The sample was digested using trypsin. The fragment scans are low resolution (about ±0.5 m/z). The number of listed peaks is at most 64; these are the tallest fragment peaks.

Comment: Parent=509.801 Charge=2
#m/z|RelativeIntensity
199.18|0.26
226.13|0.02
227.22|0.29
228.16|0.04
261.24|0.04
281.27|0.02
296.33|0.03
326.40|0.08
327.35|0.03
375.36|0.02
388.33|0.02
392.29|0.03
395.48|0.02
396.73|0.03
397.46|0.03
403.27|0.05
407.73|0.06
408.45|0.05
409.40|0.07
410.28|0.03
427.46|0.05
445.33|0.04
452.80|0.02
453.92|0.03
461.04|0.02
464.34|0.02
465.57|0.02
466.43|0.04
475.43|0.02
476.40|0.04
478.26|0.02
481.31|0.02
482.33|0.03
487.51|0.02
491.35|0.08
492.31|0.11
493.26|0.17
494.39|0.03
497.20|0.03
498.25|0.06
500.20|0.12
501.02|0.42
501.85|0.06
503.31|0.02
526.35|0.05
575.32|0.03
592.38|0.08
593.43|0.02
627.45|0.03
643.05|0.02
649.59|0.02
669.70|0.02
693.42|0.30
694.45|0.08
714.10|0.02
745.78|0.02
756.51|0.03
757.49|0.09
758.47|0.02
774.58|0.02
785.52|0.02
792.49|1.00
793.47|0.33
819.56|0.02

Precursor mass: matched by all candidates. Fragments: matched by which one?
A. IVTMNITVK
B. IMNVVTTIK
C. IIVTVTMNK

Final answer: C, IIVTVTMNK. How many b and y ions match? 3 for A, 3 for B and 15 for C.

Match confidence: 99%
Peak annotations:
| m/z | ion |
|---|---|
| 261.24 | y2 |
| 392.29 | y3 |
| 493.26 | y4 |
| 592.38 | y5 |
| 693.42 | y6 |
| 792.49 | y7 |
| 227.22 | b2 |
| 326.40 | b3 |
| 427.46 | b4 |
| 526.35 | b5 |
| 627.45 | b6 |
| 575.32 | y5-NH3 |
| 409.40 | b4-H2O |
| 199.18 | a2 |
| 501.02 | parent-H2O^2+ |
| 494.39 | y4 iso1 |
| 593.43 | y5 iso1 |
| 694.45 | y6 iso1 |
| 793.47 | y7 iso1 |